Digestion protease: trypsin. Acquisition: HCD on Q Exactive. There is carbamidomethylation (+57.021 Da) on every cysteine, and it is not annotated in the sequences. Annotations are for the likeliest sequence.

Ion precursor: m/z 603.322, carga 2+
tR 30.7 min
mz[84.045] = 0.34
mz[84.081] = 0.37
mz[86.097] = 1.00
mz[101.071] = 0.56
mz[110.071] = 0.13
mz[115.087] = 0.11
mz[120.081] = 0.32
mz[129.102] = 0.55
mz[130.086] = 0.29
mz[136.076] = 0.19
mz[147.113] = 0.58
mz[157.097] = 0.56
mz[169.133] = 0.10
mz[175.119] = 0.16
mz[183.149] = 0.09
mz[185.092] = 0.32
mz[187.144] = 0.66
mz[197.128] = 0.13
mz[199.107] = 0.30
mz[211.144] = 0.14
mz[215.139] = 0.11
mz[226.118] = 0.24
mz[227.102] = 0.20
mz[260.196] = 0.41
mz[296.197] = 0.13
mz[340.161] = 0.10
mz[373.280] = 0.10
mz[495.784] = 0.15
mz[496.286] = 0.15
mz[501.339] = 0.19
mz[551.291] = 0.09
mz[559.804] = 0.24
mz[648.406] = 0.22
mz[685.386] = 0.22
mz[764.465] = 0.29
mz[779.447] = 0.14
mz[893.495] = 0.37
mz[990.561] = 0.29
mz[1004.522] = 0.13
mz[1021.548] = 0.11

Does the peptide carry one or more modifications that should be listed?
None.

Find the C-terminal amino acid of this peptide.
K, lysine.

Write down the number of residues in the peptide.
11 residues.

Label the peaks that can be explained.
147.11 -> y(1); 260.20 -> y(2); 373.28 -> y(3); 501.34 -> y(5); 648.41 -> y(6); 779.45 -> y(7); 893.50 -> y(8); 1021.55 -> y(9); 559.80 -> y(10)++; 185.09 -> b(2); 129.10 -> y(1)-H2O; 130.09 -> y(1)-NH3; 1004.52 -> y(9)-NH3; 551.29 -> y(10)-NH3++; 157.10 -> a(2); 226.12 -> internal PQ; 340.16 -> internal PQN; 84.05 -> imm Q-NH3; 84.08 -> imm K-NH3; 86.10 -> imm L/I; 101.07 -> imm Q; 120.08 -> imm F

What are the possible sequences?
SPQNMFGALLK [secure, 99%]